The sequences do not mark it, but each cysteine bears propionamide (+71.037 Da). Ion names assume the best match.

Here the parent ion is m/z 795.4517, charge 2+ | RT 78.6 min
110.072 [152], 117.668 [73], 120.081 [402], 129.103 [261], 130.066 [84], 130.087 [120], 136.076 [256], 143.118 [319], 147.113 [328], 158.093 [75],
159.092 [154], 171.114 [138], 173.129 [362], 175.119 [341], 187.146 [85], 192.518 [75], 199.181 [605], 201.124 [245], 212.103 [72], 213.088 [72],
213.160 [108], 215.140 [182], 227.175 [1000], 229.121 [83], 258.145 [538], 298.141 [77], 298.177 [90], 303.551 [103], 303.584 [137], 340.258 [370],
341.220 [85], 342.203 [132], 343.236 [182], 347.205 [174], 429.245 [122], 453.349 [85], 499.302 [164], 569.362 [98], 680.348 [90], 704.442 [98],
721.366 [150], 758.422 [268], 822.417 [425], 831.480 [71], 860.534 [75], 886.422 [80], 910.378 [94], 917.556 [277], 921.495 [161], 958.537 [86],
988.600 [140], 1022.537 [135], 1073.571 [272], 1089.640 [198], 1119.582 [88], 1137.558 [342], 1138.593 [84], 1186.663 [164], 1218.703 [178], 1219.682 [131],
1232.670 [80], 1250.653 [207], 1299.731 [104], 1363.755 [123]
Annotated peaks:
- 227.175: b2
- 199.181: a2
- 822.417: y7
- 340.258: b3
- 1137.558: y10
- 175.119: y1
- 758.422: y7-CH4SO
- 1250.653: y11
- 347.205: y3
- 921.495: y8
- 721.366: y6
- 1022.537: y9
- 342.203: LLD internal
- 429.245: y4-NH3
- 1299.731: y12-CH4SO
- 958.537: y9-CH4SO
- 453.349: b4
- 158.093: y1-NH3
Interpretation: LLLLDTVTM[+15.9949]QVTAR
Match confidence: very high, 99%
Mods: oxidation on M9; Molecular formula: C69H124N18O22S; Calculated monoisotopic mass: 1588.8858 Da; Error: +1.9 ppm; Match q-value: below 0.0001; Protein: Coatomer subunit gamma-1 (COPG1, P53620); Protein positions: 846-859; Precursor neutral mass: 1588.889 Da; Stretches of unproven order: M9-V11, T12-A13

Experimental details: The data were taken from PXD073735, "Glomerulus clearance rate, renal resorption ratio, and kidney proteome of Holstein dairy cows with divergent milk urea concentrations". Species sampled: Bos taurus. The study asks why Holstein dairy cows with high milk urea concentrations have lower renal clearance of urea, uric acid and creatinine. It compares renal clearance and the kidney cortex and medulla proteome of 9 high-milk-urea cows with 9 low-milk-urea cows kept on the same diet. The sample: strain: German Holstein; material: kidney cortex and medulla; medium: total mixed ration, 15% crude protein. The proteins underwent trypsin digestion. Mass spectrometer used: Q Exactive HF.